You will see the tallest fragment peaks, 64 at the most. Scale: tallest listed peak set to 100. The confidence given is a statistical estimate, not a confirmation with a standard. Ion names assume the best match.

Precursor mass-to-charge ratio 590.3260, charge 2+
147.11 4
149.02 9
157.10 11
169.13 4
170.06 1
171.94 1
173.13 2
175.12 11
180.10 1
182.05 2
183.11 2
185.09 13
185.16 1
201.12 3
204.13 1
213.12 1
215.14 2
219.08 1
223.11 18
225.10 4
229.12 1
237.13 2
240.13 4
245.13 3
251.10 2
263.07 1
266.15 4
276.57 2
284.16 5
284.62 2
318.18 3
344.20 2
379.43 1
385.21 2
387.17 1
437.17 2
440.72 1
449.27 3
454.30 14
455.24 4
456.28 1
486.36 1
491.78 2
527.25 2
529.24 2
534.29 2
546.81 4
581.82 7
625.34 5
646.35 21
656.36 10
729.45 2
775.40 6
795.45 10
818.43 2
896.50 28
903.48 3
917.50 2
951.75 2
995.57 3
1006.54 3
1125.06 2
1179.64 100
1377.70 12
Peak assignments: {"147.11": "y(1) +K", "204.13": "y(2) +G", "318.18": "y(3) +N", "455.24": "y(4) +H", "625.34": "y(6) +AV", "795.45": "y(8) +GL", "896.50": "y(9) +T", "995.57": "y(10) +V", "546.81": "y(11) 2+ +P", "185.09": "b(2) +SP", "284.16": "b(3) +V", "385.21": "b(4) +T", "266.15": "b(3)-H2O", "157.10": "a(2)", "581.82": "precursor-NH3 2+", "1179.64": "precursor"}
Top hit: SPVTGLAVHNGK (prob. 99%)
PTMs: none; Chemical formula: C51H86N16O16; Bond coverage: 9 of 11; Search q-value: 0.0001; Protein match: DENN domain-containing protein 3 (Dennd3, A2RT67); Protein positions: 1069-1080; Taxon: Mus musculus; Residues whose order the peaks leave open: G5-L6, A7-V8

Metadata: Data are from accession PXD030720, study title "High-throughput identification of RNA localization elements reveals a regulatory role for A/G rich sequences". The analysed material came from Mus musculus. Sample details: material: RNA pull-down eluate from differentiated neuronal cell lysate; extract: desthiobiotinylated RNA affinity purification. The peptides result from digestion with trypsin. The experiment used Q Exactive HF as its mass spectrometer. The software merged each recognised isotope cluster into one peak at charge 1.